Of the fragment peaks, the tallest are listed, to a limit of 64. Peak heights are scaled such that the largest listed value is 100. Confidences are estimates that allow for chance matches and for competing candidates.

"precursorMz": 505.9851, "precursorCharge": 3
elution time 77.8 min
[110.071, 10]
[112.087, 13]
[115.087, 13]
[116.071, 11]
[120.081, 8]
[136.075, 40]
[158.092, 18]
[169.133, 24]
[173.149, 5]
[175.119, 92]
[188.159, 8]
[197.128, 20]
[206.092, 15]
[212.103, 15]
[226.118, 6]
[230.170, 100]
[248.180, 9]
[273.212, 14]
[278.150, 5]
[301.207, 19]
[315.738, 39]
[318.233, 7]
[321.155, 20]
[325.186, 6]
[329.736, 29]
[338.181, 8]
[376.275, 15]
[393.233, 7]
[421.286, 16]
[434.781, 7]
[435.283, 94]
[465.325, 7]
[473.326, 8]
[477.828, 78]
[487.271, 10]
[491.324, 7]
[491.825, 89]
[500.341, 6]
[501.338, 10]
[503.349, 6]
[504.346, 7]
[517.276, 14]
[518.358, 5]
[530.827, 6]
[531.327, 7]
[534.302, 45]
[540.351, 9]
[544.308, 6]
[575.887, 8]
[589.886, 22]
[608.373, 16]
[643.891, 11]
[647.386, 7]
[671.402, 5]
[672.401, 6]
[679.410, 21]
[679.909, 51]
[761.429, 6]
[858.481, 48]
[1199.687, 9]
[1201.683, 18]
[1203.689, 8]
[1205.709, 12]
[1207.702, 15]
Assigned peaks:
* 175.119 = y1
* 338.181 = y2
* 534.302 = y4
* 647.386 = y5
* 761.429 = y6
* 858.481 = y7
* 608.373 = y8^2
* 301.207 = b1
* 329.736 = b2^2
* 435.283 = b4^2
* 491.825 = b5^2
* 540.351 = b6^2
* 589.886 = b7^2
* 158.092 = y1-NH3
* 321.155 = y2-NH3
* 517.276 = y4-NH3
* 273.212 = a1
* 169.133 = PV-CO internal
* 197.128 = PV internal
* 212.103 = PN internal
* 325.186 = PNI internal
* 112.087 = Imm-R-NH3
* 136.075 = Imm-Y
* 230.170 = cleaved tag
Best candidate: (tmt)-AK(tmt)PNIPVYR
Certainty: very strong
Formula: C65[13C]8H120N16[15N]2O16; Monoisotopic mass: 1514.9339 Da; Matched intensity: 60%; Bonds covered: 8 of 8; Organism: Mus musculus

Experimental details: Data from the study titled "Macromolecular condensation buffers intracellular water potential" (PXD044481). Derived from Mus musculus. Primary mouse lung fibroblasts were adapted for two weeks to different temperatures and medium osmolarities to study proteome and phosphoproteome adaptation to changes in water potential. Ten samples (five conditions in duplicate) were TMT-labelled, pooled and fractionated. Conditions of this sample: material: primary lung fibroblasts; tmt channels: control, hypoosmotic, hyperosmotic, low temperature, high temperature (duplicates) mixed in one run. Enzyme: trypsin. Instrument: Q Exactive, HCD.